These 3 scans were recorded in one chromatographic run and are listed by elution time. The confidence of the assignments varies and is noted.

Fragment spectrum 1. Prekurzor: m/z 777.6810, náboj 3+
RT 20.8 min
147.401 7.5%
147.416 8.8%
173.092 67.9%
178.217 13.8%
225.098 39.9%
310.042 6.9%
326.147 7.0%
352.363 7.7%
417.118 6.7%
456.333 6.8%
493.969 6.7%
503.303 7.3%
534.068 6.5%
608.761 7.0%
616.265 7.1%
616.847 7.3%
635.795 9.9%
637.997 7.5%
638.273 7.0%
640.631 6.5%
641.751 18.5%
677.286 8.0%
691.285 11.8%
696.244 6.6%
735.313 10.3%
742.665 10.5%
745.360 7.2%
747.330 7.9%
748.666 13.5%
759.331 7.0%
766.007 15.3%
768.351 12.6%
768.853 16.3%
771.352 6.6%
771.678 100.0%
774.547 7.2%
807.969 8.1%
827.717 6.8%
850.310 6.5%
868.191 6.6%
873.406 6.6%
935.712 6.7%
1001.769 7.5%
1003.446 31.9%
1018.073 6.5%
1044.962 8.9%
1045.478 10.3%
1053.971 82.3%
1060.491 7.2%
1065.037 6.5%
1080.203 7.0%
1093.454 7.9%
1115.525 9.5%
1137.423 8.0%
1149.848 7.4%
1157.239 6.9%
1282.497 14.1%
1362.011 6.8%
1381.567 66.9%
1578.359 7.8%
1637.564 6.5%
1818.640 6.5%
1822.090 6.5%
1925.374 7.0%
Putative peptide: SHTGERPYQC[+57.0215]PYC[+57.0215]EKGFSK [tentative]
Measured neutral mass: 2330.021 Da
Assigned peaks:
- y(9), 1115.525
- y(10)^2, 638.273
- y(16)^2, 1003.446
- y(17)^2, 1053.971
- y(18)^3, 748.666
- b(2), 225.098
- b(3), 326.147
- b(10)^2, 608.761
- y(17)-18^2, 1044.962
- prec-18^3, 771.678
- PYC[+57.0215]EKG internal, 735.313

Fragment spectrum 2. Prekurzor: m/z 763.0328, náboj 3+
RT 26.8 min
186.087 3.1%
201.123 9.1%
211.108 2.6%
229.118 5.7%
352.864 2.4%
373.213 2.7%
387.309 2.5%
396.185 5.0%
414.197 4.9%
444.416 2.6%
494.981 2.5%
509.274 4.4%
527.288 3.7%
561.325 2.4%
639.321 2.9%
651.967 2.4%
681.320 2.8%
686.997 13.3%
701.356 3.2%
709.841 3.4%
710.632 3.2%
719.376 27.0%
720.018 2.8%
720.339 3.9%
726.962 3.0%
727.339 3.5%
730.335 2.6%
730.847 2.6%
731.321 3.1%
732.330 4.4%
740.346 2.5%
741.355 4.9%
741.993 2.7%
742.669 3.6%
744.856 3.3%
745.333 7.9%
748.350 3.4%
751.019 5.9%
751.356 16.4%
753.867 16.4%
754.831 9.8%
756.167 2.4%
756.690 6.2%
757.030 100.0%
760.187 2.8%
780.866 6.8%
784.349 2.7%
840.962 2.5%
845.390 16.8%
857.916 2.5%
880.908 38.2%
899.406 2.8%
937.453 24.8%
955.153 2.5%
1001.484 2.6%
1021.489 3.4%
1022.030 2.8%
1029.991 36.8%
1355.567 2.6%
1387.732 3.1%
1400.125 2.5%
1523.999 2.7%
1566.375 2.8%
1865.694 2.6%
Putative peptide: EVGQLAETQRFEC[+57.0215]TTHQPR [fairly confident]
Modified residues: carbamidomethylation on C13 | Error: -2.0 ppm | Explained intensity: 59% | Measured neutral mass: 2286.077 Da | Residues the ladder does not order: Q9-E12, C13-R19
Assigned peaks:
- y(7), 899.406
- y(11)^2, 730.335
- y(12)^2, 780.866
- y(13)^2, 845.390
- y(14)^2, 880.908
- y(15)^2, 937.453
- y(16)^2, 1001.484
- y(17)^2, 1029.991
- y(17)^3, 686.997
- y(18)^3, 720.018
- b(2), 229.118
- b(4), 414.197
- b(5), 527.288
- y(17)-17^2, 1021.489
- b(2)-18, 211.108
- b(4)-18, 396.185
- b(5)-18, 509.274
- a(2), 201.123
- prec-18^3, 757.030
- GQ internal, 186.087

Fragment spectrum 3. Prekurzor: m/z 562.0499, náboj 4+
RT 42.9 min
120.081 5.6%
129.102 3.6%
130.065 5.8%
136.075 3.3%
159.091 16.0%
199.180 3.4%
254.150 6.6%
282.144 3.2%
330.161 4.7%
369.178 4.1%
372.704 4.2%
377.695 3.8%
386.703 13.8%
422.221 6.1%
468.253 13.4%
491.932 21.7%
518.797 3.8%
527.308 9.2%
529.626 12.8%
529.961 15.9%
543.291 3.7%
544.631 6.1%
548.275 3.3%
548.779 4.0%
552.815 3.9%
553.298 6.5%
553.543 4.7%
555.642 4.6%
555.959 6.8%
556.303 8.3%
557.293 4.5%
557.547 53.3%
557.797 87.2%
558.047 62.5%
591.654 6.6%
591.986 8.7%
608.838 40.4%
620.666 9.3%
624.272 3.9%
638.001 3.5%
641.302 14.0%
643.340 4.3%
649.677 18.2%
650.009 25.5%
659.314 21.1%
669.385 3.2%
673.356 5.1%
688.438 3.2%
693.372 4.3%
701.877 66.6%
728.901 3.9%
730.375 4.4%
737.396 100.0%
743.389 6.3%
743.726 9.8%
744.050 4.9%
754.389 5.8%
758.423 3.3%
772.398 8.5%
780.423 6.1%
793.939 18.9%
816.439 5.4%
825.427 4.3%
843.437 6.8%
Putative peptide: QGISSWLAWYQQKPEKAPK [confident]
Modified residues: none | Error: +0.6 ppm | Explained intensity: 78% | Measured neutral mass: 2244.170 Da | Residues the ladder does not order: Q1-I3, Q11-K19
Assigned peaks:
- y(9)^2, 527.308
- y(10)^2, 608.838
- y(11)^2, 701.877
- y(11)^3, 468.253
- y(12)^2, 737.396
- y(12)^3, 491.932
- y(13)^2, 793.939
- y(13)^3, 529.626
- y(14)^3, 591.654
- y(15)^3, 620.666
- y(16)^3, 649.677
- b(6), 659.314
- b(7), 772.398
- b(8), 843.437
- y(1)-18, 129.102
- y(9)-17^2, 518.797
- b(3)-17, 282.144
- b(4)-17, 369.178
- b(6)-18, 641.302
- b(7)-18, 754.389
- b(8)-18, 825.427
- prec-18^4, 557.547
- prec-17^4, 557.797
- imm Y, 136.075
- imm W, 159.091
- y(13)^3+i, 529.961
- prec-17^4+i, 558.047
- y(14)^3+i, 591.986
- y(16)^3+i, 650.009

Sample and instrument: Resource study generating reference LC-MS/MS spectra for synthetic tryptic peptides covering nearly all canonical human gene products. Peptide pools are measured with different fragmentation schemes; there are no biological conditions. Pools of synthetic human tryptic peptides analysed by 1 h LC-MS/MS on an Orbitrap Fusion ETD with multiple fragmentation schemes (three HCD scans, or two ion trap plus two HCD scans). Sample conditions: run type: standard. The data were collected using HCD fragmentation. Origin: chemical peptide synthesis.